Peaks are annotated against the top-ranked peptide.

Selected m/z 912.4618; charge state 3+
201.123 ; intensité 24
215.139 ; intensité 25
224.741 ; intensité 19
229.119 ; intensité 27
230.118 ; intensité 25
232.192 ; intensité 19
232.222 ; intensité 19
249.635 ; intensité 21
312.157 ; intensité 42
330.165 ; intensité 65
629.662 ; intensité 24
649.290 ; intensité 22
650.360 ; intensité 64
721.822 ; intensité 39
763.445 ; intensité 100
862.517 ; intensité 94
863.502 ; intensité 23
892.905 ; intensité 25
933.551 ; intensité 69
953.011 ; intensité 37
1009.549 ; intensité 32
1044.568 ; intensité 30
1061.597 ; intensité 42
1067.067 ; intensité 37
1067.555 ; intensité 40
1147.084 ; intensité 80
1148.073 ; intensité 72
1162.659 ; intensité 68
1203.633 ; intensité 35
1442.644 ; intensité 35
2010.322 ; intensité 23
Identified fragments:
a2: 201.12
int(TL): 215.14
b2: 229.12
b3-18: 312.16
b3: 330.17
y5: 650.36
y6: 763.45
y7: 862.52
y8: 933.55
y16^2+: 953.01
y17^2+: 1009.55
y9-17: 1044.57
y9: 1061.60
y18^2+: 1067.07
y19^2+: 1147.08
y10: 1162.66
y20^2+: 1203.63
b12-18: 1442.64
Possible sequences:
* LDTLC[Carbamidomethyl]DLYETLTITQAVIFLNTR with a sodium ion in place of a proton (+21.982 Da); the site is not settled (45%)
* LDTLC[Carbamidomethyl]DLYETLTITQAVIFINTR with a sodium ion in place of a proton (+21.982 Da); the site is not settled (45%)
Mass alone cannot separate the I and L versions.

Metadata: Origin (species): Cricetulus griseus. Recorded for this sample: strain: CHO-K1 (monoclonal antibody producing); material: cells; medium: SFM-II; treatment: 37 °C (no shift). Protease for the digest: trypsin. Fragment spectra were generated by HCD and measured on Orbitrap Eclipse.